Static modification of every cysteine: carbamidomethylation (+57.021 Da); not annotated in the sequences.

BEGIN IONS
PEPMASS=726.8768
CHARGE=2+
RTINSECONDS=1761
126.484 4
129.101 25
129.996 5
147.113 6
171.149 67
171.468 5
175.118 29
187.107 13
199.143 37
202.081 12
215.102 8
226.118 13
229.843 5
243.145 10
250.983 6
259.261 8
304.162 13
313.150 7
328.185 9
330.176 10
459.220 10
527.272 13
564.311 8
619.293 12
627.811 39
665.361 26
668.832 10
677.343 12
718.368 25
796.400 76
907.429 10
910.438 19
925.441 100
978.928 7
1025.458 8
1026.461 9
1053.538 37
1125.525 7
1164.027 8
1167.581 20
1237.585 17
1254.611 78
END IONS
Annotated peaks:
171.15: a2
175.12: y1
187.11: int(VS)
199.14: b2
202.08: int(SN)
243.15: int(NK)
304.16: y2
330.18: int(SNK)
459.22: int(SNKE)
527.27: y8(2+)
564.31: y4
619.29: y10-NH3(2+)
627.81: y10(2+)
665.36: y5
668.83: y11-NH3(2+)
677.34: y11(2+)
718.37: prec-NH3(2+)
796.40: y6
907.43: y7-H2O
925.44: y7
1053.54: y8
1167.58: y9
1237.59: y10-NH3
1254.61: y10
Hits:
  VVSNKEMTFIER: very strong
Modifications: none
Formula: C63H105N17O20S
Calculated monoisotopic mass: 1451.7442 Da
Explained intensity: 81%
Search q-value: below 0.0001
Protein: NADH-quinone oxidoreductase subunit I (nuoI, A5FKJ9)
Residues: 14-25
Order taken from the database: F9-I10

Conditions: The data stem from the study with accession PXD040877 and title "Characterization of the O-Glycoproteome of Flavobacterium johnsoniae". The sample was obtained from Flavobacterium johnsoniae UW101. The protease here was trypsin. The instrument was Orbitrap Fusion Lumos.